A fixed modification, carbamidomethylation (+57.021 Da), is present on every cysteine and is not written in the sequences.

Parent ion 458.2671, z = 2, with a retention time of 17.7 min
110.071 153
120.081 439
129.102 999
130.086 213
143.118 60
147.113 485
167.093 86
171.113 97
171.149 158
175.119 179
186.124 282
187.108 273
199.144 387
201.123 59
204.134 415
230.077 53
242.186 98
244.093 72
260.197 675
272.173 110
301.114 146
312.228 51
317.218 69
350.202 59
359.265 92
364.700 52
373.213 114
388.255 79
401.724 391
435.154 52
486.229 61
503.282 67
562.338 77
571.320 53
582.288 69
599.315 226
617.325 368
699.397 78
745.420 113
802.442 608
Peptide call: IGKNDAIGK (very strong)
Chemical formula: C39H70N12O13
Monoisotopic mass: 914.5185 Da
Error: +1.2 ppm
Explained intensity: 64%
Cleavages seen: 8 of 8
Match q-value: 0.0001
Source protein: Synaptotagmin-1 (SYT1, P48018)
Species: Bos taurus
Precursor neutral mass: 914.520 Da
Order not fixed by the main ion series: none
What each peak is:
110.071 153 none
120.081 439 none
129.102 999 y1-H2O
130.086 213 y1-NH3
143.118 60 a2
147.113 485 y1
167.093 86 none
171.113 97 b2
171.149 158 none
175.119 179 none
186.124 282 y2-H2O
187.108 273 y2-NH3
199.144 387 none
201.123 59 none
204.134 415 y2
230.077 53 internal ND
242.186 98 none
244.093 72 none
260.197 675 none
272.173 110 none
301.114 146 internal NDA
312.228 51 none
317.218 69 y3
350.202 59 none
359.265 92 none
364.700 52 y7-NH3 2+
373.213 114 y7 2+
388.255 79 y4
401.724 391 y8 2+
435.154 52 none
486.229 61 none
503.282 67 y5
562.338 77 none
571.320 53 a6
582.288 69 b6-NH3
599.315 226 b6
617.325 368 y6
699.397 78 none
745.420 113 y7
802.442 608 y8

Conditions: The sample originates from Bos taurus. Sample details: material: rod outer segment membranes. Digestion: trypsin. Fragmentation by HCD; spectra measured on Orbitrap Exploris 480.